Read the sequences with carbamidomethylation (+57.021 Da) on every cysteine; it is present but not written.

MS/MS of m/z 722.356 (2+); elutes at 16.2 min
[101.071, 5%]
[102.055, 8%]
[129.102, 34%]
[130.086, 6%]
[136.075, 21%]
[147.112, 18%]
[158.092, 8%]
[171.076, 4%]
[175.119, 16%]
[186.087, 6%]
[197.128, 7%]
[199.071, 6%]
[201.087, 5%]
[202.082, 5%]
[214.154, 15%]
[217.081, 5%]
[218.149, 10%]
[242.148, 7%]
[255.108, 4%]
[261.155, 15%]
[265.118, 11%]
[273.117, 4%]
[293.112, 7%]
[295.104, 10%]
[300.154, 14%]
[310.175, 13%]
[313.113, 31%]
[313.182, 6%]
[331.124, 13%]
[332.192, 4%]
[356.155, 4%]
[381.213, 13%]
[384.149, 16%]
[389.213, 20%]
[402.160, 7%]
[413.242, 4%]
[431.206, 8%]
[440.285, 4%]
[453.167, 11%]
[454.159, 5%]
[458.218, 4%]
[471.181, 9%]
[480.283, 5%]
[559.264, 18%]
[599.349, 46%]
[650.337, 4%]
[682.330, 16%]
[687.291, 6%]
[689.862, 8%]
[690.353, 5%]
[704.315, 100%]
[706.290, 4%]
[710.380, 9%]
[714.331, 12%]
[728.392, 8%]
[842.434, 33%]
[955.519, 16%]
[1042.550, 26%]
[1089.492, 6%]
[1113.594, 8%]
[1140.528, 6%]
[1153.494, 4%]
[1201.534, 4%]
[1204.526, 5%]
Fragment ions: 102.055 [a1], 129.102 [y1-18], 130.086 [y1-17], 147.112 [y1], 199.071 [b2-18], 217.081 [b2], 242.148 [int(LGA)], 255.108 [int(SNA-18)], 261.155 [y2], 273.117 [int(SNA)], 313.113 [b3-18], 331.124 [b3], 332.192 [y3], 384.149 [b4-18], 389.213 [y4], 402.160 [b4], 471.181 [b5-18], 599.349 [y6], 710.380 [y7-18], 728.392 [y7], 842.434 [y8], 955.519 [y9], 1042.550 [y10], 1113.594 [y11]
Sequence: ESNASINEPLGANK
P(correct): 99%
Other candidates: -
Formula: C59H98N18O24; Theoretical neutral mass: 1442.7001 Da; Cleavages seen: 11 of 13; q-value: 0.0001; Measured neutral mass: 1442.697 Da; Residues whose order the peaks leave open: E1-S2, P9-L10

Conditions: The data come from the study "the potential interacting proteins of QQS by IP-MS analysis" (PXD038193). Source organism: Arabidopsis thaliana. Sample conditions: material: anthers; time: flower stage 12-15; genotype: QQS overexpression (35S:QQS-Flag); extract: anti-FLAG immunoprecipitation. The proteins were cleaved with trypsin. Mass spectrometer: LTQ. Fragmentation method: HCD.